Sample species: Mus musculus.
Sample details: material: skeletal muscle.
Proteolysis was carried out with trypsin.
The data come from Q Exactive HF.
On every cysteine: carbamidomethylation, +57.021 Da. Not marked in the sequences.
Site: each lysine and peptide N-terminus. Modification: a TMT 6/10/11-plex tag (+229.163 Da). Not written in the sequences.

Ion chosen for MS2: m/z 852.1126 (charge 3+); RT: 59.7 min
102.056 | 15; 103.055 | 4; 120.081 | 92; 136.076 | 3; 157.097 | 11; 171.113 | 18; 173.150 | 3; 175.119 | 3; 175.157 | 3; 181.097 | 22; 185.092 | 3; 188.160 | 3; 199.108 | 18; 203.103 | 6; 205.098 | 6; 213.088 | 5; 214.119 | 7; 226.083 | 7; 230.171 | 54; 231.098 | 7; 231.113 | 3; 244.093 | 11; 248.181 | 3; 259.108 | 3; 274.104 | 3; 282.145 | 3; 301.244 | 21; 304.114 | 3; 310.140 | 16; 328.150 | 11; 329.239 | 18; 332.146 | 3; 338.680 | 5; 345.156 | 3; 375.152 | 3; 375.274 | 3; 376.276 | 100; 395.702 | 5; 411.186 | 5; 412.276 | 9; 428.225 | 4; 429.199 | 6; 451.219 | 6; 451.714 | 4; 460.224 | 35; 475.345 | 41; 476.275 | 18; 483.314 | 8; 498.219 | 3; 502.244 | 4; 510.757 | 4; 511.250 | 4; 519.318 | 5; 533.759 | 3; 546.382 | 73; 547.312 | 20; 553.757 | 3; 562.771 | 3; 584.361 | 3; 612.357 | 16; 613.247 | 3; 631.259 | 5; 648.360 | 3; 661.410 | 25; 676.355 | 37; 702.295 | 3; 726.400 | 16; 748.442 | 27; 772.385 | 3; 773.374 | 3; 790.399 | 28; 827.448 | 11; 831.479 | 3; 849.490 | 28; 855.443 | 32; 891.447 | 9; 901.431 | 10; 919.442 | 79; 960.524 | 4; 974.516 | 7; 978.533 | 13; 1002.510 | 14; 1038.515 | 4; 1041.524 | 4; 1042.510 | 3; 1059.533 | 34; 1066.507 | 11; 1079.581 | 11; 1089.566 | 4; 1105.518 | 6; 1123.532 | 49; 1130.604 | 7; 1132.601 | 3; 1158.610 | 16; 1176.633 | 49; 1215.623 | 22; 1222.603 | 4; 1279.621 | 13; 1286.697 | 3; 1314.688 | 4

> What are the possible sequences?
#1 VM[Oxidation]AENEFGVGVPTETSDAVK (99%)

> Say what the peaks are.
102.06 imm. E; 120.08 imm. F; 157.10 int(GV); 171.11 int(AV); 181.10 int(PT-H2O); 199.11 int(PT); 203.10 int(TE-CO); 205.10 int(FG); 213.09 int(TE-H2O); 214.12 int(GVG); 226.08 int(EN-H2O); 230.17 cleaved tag; 231.10 int(TE); 244.09 int(EN); 274.10 int(SDA); 301.24 a1; 304.11 int(TSD); 310.14 int(PTE-H2O); 328.15 int(PTE); 329.24 b1; 332.15 int(TET); 375.15 int(TSDA); 376.28 y1; 412.28 b2-CH4SO; 429.20 int(PTET); 475.35 y2; 476.28 b2; 483.31 b3-CH4SO; 519.32 a3; 546.38 y3; 547.31 b3; 612.36 b4-CH4SO; 631.26 int(PTETSD); 648.36 a4; 661.41 y4; 676.36 b4; 726.40 b5-CH4SO; 748.44 y5; 772.39 b5-H2O; 773.37 b5-NH3; 790.40 b5; 831.48 y6-H2O; 849.49 y6; 855.44 b6-CH4SO; 891.45 a6; 901.43 b6-H2O; 919.44 b6; 960.52 y7-H2O; 978.53 y7; 1002.51 b7-CH4SO; 1038.52 a7; 1059.53 b8-CH4SO; 1066.51 b7; 1079.58 y8; 1105.52 b8-H2O; 1123.53 b8; 1176.63 y9; 1215.62 b10-CH4SO; 1222.60 b9; 1279.62 b10; 1314.69 b11-CH4SO

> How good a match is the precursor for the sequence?
The computed m/z is 852.1085; the error is therefore +4.8 ppm.

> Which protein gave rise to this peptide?
Titin (Ttn, A2ASS6), residues 25978 to 25997.

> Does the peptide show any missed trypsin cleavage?
None.

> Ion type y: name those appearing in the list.
y1, y2, y3, y4, y5, y6, y7, y8 and y9.